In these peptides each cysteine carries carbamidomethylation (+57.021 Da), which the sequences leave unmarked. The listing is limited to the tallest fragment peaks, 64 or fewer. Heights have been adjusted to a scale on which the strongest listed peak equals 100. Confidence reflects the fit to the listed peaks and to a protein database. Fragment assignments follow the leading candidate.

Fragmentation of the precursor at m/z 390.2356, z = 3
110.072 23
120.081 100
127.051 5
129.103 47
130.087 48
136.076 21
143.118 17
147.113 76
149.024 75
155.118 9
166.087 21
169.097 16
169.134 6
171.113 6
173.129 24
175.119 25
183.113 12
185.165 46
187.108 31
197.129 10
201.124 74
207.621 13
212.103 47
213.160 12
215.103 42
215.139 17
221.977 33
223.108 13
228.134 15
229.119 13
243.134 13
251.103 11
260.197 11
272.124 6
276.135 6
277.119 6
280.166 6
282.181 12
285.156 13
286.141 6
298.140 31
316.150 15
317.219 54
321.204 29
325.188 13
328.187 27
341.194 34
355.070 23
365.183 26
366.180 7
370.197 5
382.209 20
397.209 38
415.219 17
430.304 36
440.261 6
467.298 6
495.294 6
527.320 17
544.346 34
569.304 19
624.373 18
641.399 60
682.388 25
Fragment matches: 147.11 y1, 641.40 y6, 317.22 y3, 130.09 y1-NH3, 129.10 y1-H2O, 215.10 b2, 397.21 b4-H2O, 430.30 y4, 544.35 y5, 187.11 a2, 298.14 int. DLS-H2O, 321.20 y6^2, 328.19 b3, 382.21 int. PNIG, 624.37 y6-NH3, 527.32 y5-NH3, 415.22 b4, 316.15 int. DLS, 325.19 int. LPN, 285.16 int. NIG, 260.20 y2, 495.29 int. PNIGI
First choice: VDLSLPNIGIK
Confidence: secure
Molecular formula: C53H93N13O16
Precursor mass error: -1.2 ppm
Share of listed intensity explained: 44%
Backbone bonds with an ion: 9 of 10
Protein: Mevalonate kinase (MVK, Q03426)
Taxon: Homo sapiens
Observed mass: 1167.685 Da

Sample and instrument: The material is from Homo sapiens. Sample details: material: kidney tissue; method: LC-MS/MS, Q Exactive HF. Enzyme used for proteolysis: trypsin. Ion dissociation was performed by HCD.